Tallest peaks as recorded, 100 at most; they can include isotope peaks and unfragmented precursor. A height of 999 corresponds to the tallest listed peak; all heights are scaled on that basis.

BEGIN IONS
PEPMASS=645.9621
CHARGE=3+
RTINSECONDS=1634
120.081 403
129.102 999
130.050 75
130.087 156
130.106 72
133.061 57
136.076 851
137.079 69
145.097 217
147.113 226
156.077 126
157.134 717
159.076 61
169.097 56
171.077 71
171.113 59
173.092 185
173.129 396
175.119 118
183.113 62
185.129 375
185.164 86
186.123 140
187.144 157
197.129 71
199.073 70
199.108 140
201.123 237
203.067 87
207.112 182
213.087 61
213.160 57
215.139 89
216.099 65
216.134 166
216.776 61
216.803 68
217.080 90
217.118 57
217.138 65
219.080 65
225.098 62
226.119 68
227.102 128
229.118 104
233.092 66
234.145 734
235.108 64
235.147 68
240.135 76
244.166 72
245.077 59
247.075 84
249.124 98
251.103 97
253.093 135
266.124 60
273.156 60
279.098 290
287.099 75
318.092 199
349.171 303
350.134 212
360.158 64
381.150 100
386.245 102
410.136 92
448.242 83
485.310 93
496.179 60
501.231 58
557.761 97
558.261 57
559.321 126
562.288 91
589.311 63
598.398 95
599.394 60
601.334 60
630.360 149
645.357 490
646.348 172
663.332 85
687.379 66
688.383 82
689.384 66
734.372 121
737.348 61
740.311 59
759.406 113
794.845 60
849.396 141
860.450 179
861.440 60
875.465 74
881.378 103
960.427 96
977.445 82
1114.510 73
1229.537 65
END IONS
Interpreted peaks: 129.102 = y1-18, 130.087 = y1-17, 130.106 = y1-18 M+1, 136.076 = immonium Y, 137.079 = immonium Y M+1, 147.113 = y1, 157.134 = a2, 185.129 = b2, 216.134 = y2-18, 217.118 = y2-17, 234.145 = y2, 235.147 = y2 M+1, 349.171 = y3, 350.134 = int. AYD, 360.158 = int. DMI, 381.150 = int. DHQ, 410.136 = int. YDM, 448.242 = y4, 496.179 = int. DHQD, 557.761 = y10(2+), 558.261 = y10(2+) M+1, 562.288 = y5, 663.332 = y6, 734.372 = y7, 737.348 = y13(2+), 794.845 = y14(2+), 849.396 = y8, 960.427 = y9-17, 977.445 = y9, 1114.510 = y10, 1229.537 = y11
Possible identities:
- LAYDMIDHQDATNVDSK	0.99
Chemical formula: C81H126N22O31S | Explained intensity: 45% | Cleavages seen: 14 of 16 | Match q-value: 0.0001 | Precursor neutral mass: 1934.864 Da | Stretches of unproven order: L1-A2, M5-I6

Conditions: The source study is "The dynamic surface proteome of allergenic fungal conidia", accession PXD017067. Conditions of this sample: organism: Alternaria alternata; material: resting conidia. Proteolysis was carried out with trypsin. Measurements were performed with Q Exactive as the instrument.